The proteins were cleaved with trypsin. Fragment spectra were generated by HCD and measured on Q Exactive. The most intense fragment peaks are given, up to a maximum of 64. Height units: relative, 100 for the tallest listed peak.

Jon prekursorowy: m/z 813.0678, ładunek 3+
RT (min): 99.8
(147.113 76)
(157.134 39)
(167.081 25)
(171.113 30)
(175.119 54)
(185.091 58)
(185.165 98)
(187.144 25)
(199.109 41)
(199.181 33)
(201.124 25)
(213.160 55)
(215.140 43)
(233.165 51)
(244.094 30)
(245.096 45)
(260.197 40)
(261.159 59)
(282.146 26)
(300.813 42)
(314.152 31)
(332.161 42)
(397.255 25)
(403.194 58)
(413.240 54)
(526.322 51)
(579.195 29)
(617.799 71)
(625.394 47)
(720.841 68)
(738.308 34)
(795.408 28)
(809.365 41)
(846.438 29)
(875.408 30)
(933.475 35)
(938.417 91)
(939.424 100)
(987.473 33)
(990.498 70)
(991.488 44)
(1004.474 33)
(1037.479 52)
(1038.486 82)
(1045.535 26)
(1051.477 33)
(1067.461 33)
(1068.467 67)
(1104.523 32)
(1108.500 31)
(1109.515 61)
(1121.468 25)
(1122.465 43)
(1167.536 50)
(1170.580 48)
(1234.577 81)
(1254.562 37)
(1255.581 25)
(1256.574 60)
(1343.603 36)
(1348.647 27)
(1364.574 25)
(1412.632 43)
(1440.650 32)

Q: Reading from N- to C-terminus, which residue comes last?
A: Lysine, written K.

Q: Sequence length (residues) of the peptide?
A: Residue count: 22.

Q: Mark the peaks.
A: 147.113 y1; 260.197 y2; 397.255 y3; 846.438 y7; 933.475 y8; 990.498 y9; 1234.577 y11; 617.799 y11 2+; 199.109 b2; 413.240 b4; 526.322 b5; 625.394 b6; 1004.474 y18-NH3 2+; 282.146 b3-H2O; 171.113 a2

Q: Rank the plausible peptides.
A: TPTLIVYGDQDPM(+15.99)GSSSFQHLK
Match confidence: probable, 90%
Could also be: none

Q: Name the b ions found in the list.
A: b2, b4, b5 and b6.